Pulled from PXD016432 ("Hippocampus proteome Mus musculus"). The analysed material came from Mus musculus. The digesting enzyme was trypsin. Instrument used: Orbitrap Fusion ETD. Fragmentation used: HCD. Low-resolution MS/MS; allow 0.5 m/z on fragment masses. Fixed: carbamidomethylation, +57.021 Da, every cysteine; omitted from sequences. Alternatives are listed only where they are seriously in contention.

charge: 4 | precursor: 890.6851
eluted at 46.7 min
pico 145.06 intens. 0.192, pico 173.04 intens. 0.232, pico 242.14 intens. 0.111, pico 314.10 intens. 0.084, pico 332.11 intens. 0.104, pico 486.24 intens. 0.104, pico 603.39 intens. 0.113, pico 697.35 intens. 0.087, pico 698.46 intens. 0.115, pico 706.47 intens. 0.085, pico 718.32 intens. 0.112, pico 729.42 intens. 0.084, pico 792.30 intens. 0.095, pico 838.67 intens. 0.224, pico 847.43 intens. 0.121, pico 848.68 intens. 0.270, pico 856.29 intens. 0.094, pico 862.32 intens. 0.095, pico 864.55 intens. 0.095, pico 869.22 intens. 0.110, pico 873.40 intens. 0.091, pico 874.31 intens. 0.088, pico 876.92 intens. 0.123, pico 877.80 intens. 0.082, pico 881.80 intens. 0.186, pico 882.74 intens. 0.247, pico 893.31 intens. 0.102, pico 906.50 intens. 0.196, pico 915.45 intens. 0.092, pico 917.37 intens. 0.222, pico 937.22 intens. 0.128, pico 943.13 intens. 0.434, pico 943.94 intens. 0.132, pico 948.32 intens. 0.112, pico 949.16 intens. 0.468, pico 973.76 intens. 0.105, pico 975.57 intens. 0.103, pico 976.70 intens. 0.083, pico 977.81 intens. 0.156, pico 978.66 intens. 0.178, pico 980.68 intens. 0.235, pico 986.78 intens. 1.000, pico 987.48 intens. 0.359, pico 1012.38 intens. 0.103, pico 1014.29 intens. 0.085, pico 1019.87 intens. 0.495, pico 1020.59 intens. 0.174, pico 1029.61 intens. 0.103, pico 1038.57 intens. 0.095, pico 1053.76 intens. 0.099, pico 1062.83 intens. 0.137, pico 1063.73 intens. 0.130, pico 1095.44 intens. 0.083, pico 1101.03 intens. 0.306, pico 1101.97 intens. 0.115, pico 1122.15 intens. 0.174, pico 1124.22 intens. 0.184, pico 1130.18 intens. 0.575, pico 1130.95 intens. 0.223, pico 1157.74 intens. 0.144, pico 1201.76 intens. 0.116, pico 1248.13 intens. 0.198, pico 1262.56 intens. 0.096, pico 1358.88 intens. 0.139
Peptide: ATSDEVLQSDLSAHCIPKETDGTEGTVEIETVK
Confidence: highly likely, 90%
Mods: only the fixed ones | Calculated monoisotopic mass: 3558.6883 Da | Error: +6.4 ppm | Intensity explained: 46% | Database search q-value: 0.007 | Species: Mus musculus | Neutral mass: 3558.711 Da | Order taken from the database: A1-T2, S9-S12, P17-D21, G22-E24, G25-V27, E28-K33
Peak labels: 986.78 y27+++, 1130.18 y31+++, 1019.87 y28+++, 949.16 y26+++, 1101.03 y30+++, 173.04 b2, 917.37 y17++, 145.06 a2, 1122.15 y20++, 1157.74 y21++, 1358.88 y25++, 1062.83 y29+++, 603.39 b6 or y11++, 718.32 y6, 948.32 b27+++, 242.14 b3-H2O, 973.76 y18++, 486.24 b5-H2O, 975.57 y9, 1053.76 y19++, 1262.56 y12, 864.55 b16++